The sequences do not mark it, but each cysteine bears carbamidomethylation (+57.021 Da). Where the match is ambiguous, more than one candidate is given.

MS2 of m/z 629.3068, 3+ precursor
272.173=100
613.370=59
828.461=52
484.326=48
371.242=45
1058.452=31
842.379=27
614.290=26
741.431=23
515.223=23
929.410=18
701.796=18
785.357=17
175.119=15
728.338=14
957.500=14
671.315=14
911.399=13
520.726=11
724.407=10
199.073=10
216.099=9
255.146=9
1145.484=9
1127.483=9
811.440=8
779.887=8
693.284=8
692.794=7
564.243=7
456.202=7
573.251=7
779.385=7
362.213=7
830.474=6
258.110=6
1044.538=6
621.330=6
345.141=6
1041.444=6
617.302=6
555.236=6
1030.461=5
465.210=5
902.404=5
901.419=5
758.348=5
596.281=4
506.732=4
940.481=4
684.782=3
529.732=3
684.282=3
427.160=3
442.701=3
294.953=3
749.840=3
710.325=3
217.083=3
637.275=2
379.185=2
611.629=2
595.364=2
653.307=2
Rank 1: Q(+0.98)RNDVGGGGSESQELVPR (firm, 98%)
From protein: Smad nuclear-interacting protein 1 (SNIP1, Q8TAD8)
Protein positions: 191-208
Organism: Homo sapiens
Neutral mass: 1884.899 Da
Order not fixed by the main ion series: Q1-D4
What each peak is:
| m/z | ion |
|---|---|
| 175.119 | y1 |
| 199.073 | SE-H2O internal |
| 216.099 | SQ internal |
| 217.083 | SE internal |
| 255.146 | y2-NH3 |
| 258.110 | QE internal |
| 272.173 | y2 |
| 345.141 | ESQ internal |
| 362.213 | y6-H2O^2 |
| 371.242 | y3 |
| 456.202 | b10-H2O^2 |
| 465.210 | b10^2 |
| 484.326 | y4 |
| 515.223 | b4 |
| 520.726 | b11-H2O^2 |
| 529.732 | b11^2 |
| 564.243 | b12-H2O^2 |
| 573.251 | b12^2 |
| 595.364 | y5-H2O |
| 596.281 | b5-H2O |
| 613.370 | y5 |
| 614.290 | b5 |
| 637.275 | b13^2 |
| 653.307 | b6-H2O |
| 671.315 | b6 |
| 692.794 | b14-H2O^2 |
| 693.284 | b14-NH3^2 |
| 701.796 | b14^2 |
| 710.325 | b7-H2O |
| 724.407 | y6-NH3 |
| 728.338 | b7 |
| 741.431 | y6 |
| 758.348 | b15^2 |
| 785.357 | b8 |
| 811.440 | y7-NH3 |
| 828.461 | y7 |
| 842.379 | b9 |
| 901.419 | a10 |
| 911.399 | b10-H2O |
| 929.410 | b10 |
| 940.481 | y8-NH3 |
| 957.500 | y8 |
| 1030.461 | a11 |
| 1044.538 | y9 |
| 1058.452 | b11 |
| 1127.483 | b12-H2O |
| 1145.484 | b12 |

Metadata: The sample analysed here came from Homo sapiens. Digestion of the proteins employed trypsin. Acquired with HCD fragmentation.